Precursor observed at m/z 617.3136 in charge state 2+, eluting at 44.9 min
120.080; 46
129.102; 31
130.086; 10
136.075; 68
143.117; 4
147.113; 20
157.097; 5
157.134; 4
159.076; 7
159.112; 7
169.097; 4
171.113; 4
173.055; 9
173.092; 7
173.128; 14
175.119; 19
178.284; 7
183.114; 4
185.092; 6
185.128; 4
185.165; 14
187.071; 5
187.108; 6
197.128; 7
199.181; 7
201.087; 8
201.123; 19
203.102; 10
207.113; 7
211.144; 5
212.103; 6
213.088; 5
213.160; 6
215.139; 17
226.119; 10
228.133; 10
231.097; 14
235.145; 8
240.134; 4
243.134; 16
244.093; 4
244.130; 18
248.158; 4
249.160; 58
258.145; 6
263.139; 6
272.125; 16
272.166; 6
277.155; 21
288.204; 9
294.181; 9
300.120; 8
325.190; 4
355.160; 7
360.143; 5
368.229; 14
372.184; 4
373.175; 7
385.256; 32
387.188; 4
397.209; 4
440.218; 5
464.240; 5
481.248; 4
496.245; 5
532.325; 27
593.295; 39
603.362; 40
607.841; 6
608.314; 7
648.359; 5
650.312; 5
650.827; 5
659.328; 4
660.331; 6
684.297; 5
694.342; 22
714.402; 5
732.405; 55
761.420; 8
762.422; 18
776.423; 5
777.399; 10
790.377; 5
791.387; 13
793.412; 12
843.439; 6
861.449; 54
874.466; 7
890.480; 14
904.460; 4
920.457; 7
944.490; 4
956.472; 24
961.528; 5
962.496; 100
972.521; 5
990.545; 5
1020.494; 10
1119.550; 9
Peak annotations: 120.080 imm F, 173.055 b2, 175.119 y1, 240.134 int(GVT-H2O), 244.130 a3, 258.145 int(GVT), 272.125 b3, 288.204 y2, 355.160 b4-H2O, 360.143 int(TEE), 368.229 y3-NH3, 373.175 b4, 385.256 y3, 387.188 int(GVTE), 532.325 y4, 603.362 y5, 732.405 y6, 843.439 y7-H2O, 861.449 y7, 944.490 y8-H2O, 962.496 y8
Proposed peptide: DGVTEEAFPLR
Confidence in the match: almost certain
Elemental formula: C54H84N14O19 | Theoretical neutral mass: 1232.6037 Da | Intensity explained: 37% | Cleavages seen: 9 of 10 | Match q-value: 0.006 | Measured neutral mass: 1232.613 Da | Residues whose order the peaks leave open: D1-G2

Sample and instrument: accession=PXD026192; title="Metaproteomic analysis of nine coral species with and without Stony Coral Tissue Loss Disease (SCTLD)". Sample details: organism: Pseudodiploria strigosa; material: coral nubbin (tissue with skeleton). The digestion used trypsin. MS instrument: Orbitrap Fusion Lumos.